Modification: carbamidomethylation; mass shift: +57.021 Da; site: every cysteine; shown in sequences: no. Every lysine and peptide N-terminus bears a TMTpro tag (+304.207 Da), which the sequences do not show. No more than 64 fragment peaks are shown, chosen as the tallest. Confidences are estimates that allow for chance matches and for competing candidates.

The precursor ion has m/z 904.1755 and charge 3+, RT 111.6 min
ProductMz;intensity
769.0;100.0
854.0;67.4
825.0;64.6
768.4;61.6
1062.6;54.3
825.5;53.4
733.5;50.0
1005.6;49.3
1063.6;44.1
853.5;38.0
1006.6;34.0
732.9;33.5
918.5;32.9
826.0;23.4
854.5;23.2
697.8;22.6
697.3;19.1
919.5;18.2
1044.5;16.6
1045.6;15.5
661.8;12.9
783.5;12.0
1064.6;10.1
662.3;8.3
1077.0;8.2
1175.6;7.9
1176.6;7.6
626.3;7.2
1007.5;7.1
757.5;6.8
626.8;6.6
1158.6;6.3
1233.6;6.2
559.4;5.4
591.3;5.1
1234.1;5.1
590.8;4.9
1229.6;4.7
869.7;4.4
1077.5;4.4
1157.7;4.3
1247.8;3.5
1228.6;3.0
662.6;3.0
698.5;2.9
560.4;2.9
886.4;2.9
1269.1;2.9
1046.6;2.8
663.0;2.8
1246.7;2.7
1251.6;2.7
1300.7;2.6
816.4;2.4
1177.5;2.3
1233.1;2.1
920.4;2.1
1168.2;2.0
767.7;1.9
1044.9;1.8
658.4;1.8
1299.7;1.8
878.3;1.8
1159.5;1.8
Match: LGSYVLDAGAAAAALGSPYVSLLAR
Match confidence: 0.90
Modifications: only the fixed ones
Elemental formula: C117[13C]7H201N29[15N]2O36
Mass error: +0.8 ppm
Intensity explained: 53%
Backbone bonds with an ion: 10 of 24
Protein match: fumarylacetoacetase (KY5_4722c, A0A291QD69)
Location: 57-81
Order not shown by the fragments: L1-A10, P18-Y19, S21-R25
Assignments: [(559.4, "y5"), (658.4, "y6"), (661.8, "b11(2+)"), (697.8, "b12(2+)"), (732.9, "b13(2+)"), (768.4, "b14(2+)"), (825.0, "b15(2+)"), (854.0, "b16(2+)"), (918.5, "y8"), (919.5, "y8 isotope"), (1005.6, "y9"), (1006.6, "y9 isotope"), (1044.5, "y10-H2O"), (1062.6, "y10"), (1063.6, "y10 isotope"), (1077.0, "b20(2+)"), (1157.7, "y11-H2O"), (1175.6, "y11"), (1246.7, "y12"), (1251.6, "b10")]

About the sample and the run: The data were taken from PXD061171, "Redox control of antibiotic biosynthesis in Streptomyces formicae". The sample comes from Streptomyces formicae. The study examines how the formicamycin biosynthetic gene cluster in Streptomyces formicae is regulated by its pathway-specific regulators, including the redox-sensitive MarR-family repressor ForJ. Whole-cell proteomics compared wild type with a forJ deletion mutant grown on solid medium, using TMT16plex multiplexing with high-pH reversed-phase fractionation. Recorded for this sample: material: whole-cell biomass; medium: SFM agar; time: 5 days growth. The proteins underwent trypsin digestion. The spectra come from Orbitrap Eclipse, and fragmentation was by CID. Fragments were measured at unit resolution, so match them within 0.5 m/z.